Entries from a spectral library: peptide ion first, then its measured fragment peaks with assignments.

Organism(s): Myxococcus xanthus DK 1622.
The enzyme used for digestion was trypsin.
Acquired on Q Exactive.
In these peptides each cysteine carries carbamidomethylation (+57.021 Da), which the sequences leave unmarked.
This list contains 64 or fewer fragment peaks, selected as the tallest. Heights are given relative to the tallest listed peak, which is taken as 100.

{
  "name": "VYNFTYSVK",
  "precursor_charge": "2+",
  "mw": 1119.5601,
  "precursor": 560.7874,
  "peak_mz": [136.08, 506.27, 86.10, 235.14, 104.05, 120.08, 858.44, 175.12, 247.07, 269.14, 805.42, 147.11, 129.10, 297.13, 692.33, 110.07, 219.08, 287.15, 201.07, 270.12, 436.22, 990.42, 875.39, 597.33, 728.33, 333.21, 565.27, 744.39, 84.08, 263.14, 596.28, 1021.51, 130.07, 496.28, 130.09, 174.06, 283.14, 621.30, 218.15, 349.19, 262.12, 298.11, 411.20, 551.28, 84.04, 183.15, 841.41, 315.14, 278.11, 246.18, 101.07, 410.22, 345.16, 234.12, 480.26, 159.09, 156.08, 489.25, 155.08, 185.13, 201.12, 87.06, 380.15, 186.12],
  "ab": [100, 94, 73, 59, 46, 34, 23, 22, 21, 19, 19, 18, 17, 16, 16, 15, 15, 14, 13, 13, 12, 12, 12, 11, 11, 11, 11, 11, 10, 10, 9, 9, 9, 9, 9, 7, 7, 7, 7, 7, 7, 6, 6, 6, 6, 5, 5, 5, 5, 5, 5, 5, 5, 4, 4, 4, 4, 4, 4, 4, 4, 4, 4, 4],
  "annotation": ["immonium Y", "", "", "a2", "", "immonium F", "y7", "", "", "", "", "y1", "y1-18", "", "", "", "", "", "", "", "", "", "b7", "y5", "", "y3", "", "y6", "immonium K-17", "b2", "", "y8", "", "y4", "y1-17", "", "", "", "", "a3", "", "", "", "", "", "", "y7-17", "", "", "y2", "", "", "", "", "", "", "", "", "", "", "", "immonium N", "", ""]
}
Est. probability: 99%

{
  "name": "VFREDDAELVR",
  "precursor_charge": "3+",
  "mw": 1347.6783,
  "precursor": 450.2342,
  "peak_mz": [625.31, 175.12, 387.27, 110.07, 762.34, 120.08, 516.31, 274.19, 102.06, 663.27, 374.21, 199.18, 675.37, 551.78, 833.38, 587.35, 616.31, 219.15, 471.27, 498.30, 136.08, 158.09, 185.16, 548.25, 317.19, 129.10, 671.42, 734.31, 201.12, 229.12, 257.16, 155.08, 381.68, 236.14, 197.13, 246.16, 962.42, 702.38, 516.21, 185.13, 487.30, 647.32, 157.13, 173.09, 300.16, 689.37, 115.09, 569.34, 287.15, 690.37, 403.20, 209.10, 801.46, 390.20, 529.29, 201.09, 863.34, 147.11, 543.27, 618.34, 141.10, 112.09, 503.29, 542.77],
  "ab": [100, 98, 87, 60, 59, 59, 57, 44, 41, 30, 29, 26, 24, 23, 23, 22, 22, 21, 20, 17, 17, 16, 16, 15, 14, 14, 14, 13, 13, 12, 12, 12, 11, 11, 11, 11, 11, 10, 10, 10, 10, 10, 9, 9, 8, 8, 8, 8, 8, 8, 8, 7, 7, 7, 7, 7, 7, 6, 6, 6, 6, 6, 6, 6],
  "annotation": ["y10^2+", "y1", "y3", "", "b6", "immonium F", "y4", "y2", "immonium E", "", "", "", "", "y9^2+", "b7", "y5", "y10-18^2+", "a2", "", "y4-18", "", "y1-17", "", "internal FRED", "", "", "", "", "", "", "y2-17", "", "b6^2+", "", "", "", "b8", "y6", "internal REDD", "", "", "b5", "", "internal AE-28", "", "", "", "y5-18", "", "", "", "", "", "", "", "internal AE", "", "", "y9-17^2+", "", "", "immonium R-17", "", "y9-18^2+"]
}
Est. probability: 99%

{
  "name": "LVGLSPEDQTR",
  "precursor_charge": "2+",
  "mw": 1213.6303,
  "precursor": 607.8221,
  "peak_mz": [185.16, 86.10, 1002.48, 745.35, 832.38, 270.18, 213.16, 187.14, 175.12, 110.07, 373.18, 404.22, 803.41, 143.12, 355.27, 171.11, 258.15, 129.10, 519.25, 802.90, 136.08, 84.08, 215.14, 201.12, 101.07, 339.20, 229.12, 416.69, 157.10, 945.47, 147.11, 263.14, 120.08, 357.21, 345.21, 648.29, 169.13, 563.30, 843.35, 985.45, 240.13, 353.22, 802.40, 267.11, 185.09, 564.29, 300.15, 1101.55, 794.40, 158.09, 376.17, 185.13, 664.86, 256.13, 173.13, 914.39, 984.46, 664.35, 250.12, 663.85, 130.09, 104.05, 84.05, 200.14],
  "ab": [100, 92, 75, 63, 57, 43, 39, 28, 24, 18, 16, 13, 12, 11, 11, 10, 10, 10, 8, 8, 8, 8, 8, 8, 8, 7, 7, 7, 7, 7, 6, 6, 5, 5, 5, 5, 5, 5, 5, 5, 4, 4, 4, 4, 4, 4, 4, 4, 4, 4, 4, 4, 3, 3, 3, 3, 3, 3, 3, 3, 2, 2, 2, 2],
  "annotation": ["a2", "immonium L/I", "y9", "y6", "y7", "b3", "b2", "", "y1", "", "y6^2+", "y3", "", "internal GL-28", "", "internal GL", "internal GLS", "internal VG-28", "y4", "", "", "", "", "internal LS", "immonium Q", "", "", "y7^2+", "internal VG", "y8", "", "", "", "internal VGLS", "", "y5", "", "", "", "y9-17", "internal GLS-18", "", "", "", "internal SP", "", "", "y10", "", "y1-17", "", "", "", "", "internal LS-28", "", "", "", "", "", "", "", "immonium E-18", ""]
}
Est. probability: 99%

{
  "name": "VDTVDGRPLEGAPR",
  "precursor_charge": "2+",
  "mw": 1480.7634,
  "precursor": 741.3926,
  "peak_mz": [476.77, 634.34, 400.23, 739.41, 129.10, 255.15, 147.11, 1193.55, 175.12, 1082.55, 732.37, 289.19, 1210.60, 878.39, 316.15, 218.15, 272.17, 130.09, 1335.61, 136.08, 298.14, 977.46, 743.36, 530.75, 1050.53, 346.21, 935.51, 201.12, 1307.61, 215.10, 158.09, 807.36, 1194.53, 112.09, 505.26, 299.06, 720.37, 396.19, 796.91, 275.17, 529.28, 214.13, 110.07],
  "ab": [100, 93, 28, 25, 25, 24, 19, 19, 15, 14, 13, 12, 12, 12, 10, 10, 9, 9, 8, 7, 5, 4, 4, 4, 4, 3, 3, 3, 3, 3, 3, 3, 3, 3, 3, 3, 3, 3, 3, 3, 3, 2, 2],
  "annotation": ["y9^2+", "y12^2+", "y4", "y7", "", "y2-17", "", "", "y1", "b10", "", "", "b12", "", "b3", "", "y2", "", "", "", "b3-18", "", "b7", "", "y10-17", "", "", "internal TV", "", "b2", "y1-17", "", "", "immonium R-17", "", "", "", "", "", "", "y5", "internal GR", ""]
}
Est. probability: 99%

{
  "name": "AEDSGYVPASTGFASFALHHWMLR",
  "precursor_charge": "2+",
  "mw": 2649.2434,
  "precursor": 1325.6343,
  "peak_mz": [1928.97, 964.98, 1930.94, 623.23, 742.38, 879.44, 605.32, 1760.87, 595.24, 1297.66, 722.30, 1572.79, 308.12, 605.22, 419.24, 992.53, 1368.70, 1063.56, 1673.83, 2028.00, 1014.51, 1911.95, 460.17, 694.31, 1210.63, 1831.91, 288.20, 423.15, 534.18, 704.29, 407.19, 1168.08, 201.09, 522.22, 395.15, 559.23, 955.97, 1316.63, 578.20, 561.27, 1516.77, 371.12, 514.22, 316.11, 442.16, 677.28, 1912.92, 593.26, 1910.96, 552.19, 1187.57, 352.19, 1710.86, 2046.92, 389.18, 379.16, 242.08, 676.30, 506.19, 577.23, 319.13, 260.09, 719.35, 797.70],
  "ab": [100, 36, 35, 25, 22, 17, 15, 13, 12, 12, 11, 11, 10, 9, 8, 8, 8, 8, 7, 7, 7, 7, 6, 6, 6, 6, 6, 5, 5, 5, 5, 5, 4, 4, 4, 4, 4, 4, 3, 2, 2, 2, 2, 2, 2, 2, 2, 2, 2, 2, 2, 2, 2, 2, 2, 2, 2, 2, 1, 1, 1, 1, 1, 1],
  "annotation": ["y17", "y17^2+", "", "b6", "y5", "y6", "y4", "y15", "a6", "y10", "b7", "y13", "internal SGY", "b6-18", "y3", "y7", "y11", "y8", "y14", "", "y18^2+", "", "b5", "a7", "y9", "y16", "y2", "internal DSGY", "", "b7-18", "internal SGYV", "y21^2+", "b2", "", "", "", "y17-18^2+", "prec-18^2+", "", "internal PASTGF", "", "", "", "b3", "b5-18", "", "", "", "y17-18", "", "", "", "", "", "", "", "internal DSG-18", "", "", "", "", "internal DSG", "", ""]
}
Est. probability: 99%